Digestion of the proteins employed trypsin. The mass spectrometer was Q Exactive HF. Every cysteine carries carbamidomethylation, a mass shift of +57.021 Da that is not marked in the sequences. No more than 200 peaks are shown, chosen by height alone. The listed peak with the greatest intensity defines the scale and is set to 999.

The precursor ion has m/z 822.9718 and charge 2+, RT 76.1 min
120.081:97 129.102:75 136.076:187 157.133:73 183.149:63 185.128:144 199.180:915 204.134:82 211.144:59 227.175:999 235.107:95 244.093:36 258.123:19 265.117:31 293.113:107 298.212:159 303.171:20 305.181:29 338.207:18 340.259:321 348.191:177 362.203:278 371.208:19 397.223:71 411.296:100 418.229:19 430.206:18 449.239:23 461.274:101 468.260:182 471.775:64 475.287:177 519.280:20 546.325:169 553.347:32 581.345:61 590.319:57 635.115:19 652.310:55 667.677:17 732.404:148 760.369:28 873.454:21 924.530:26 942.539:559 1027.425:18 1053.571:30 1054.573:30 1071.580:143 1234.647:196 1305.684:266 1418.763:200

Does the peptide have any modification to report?
No, none.

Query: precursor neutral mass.
Using (m/z − 1.00728) × 2, the mass is 1643.929 Da.

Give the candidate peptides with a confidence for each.
IILAYEPIWAIGTGK (99%)

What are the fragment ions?
b2 = 227.18; a2 = 199.18; y9 = 942.54; b3 = 340.26; y4 = 362.20; y12 = 1305.68; y13 = 1418.76; y11 = 1234.65; imm. Y = 136.08; int. PIWA = 468.26; int. LAY = 348.19; y5 = 475.29; y6 = 546.33; int. ILA = 298.21; y7 = 732.40; int. LA = 185.13; y10 = 1071.58; int. YE = 293.11; int. ILAY = 461.27; b4 = 411.30; int. AY = 235.11; y2 = 204.13; y1-H2O = 129.10; int. LA-CO = 157.13; int. PIW = 397.22; y9 2+ = 471.78; int. PI-CO = 183.15; int. PIWAI = 581.35; int. PI = 211.14; int. YE-CO = 265.12; y10-H2O 13C = 1054.57; y10-H2O = 1053.57; y3 = 305.18; y9-H2O = 924.53; int. WA = 258.12; int. IWA = 371.21

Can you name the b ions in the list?
b2, b3 and b4.

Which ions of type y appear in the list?
y2, y3, y4, y5, y6, y7, y9, y10, y11, y12 and y13.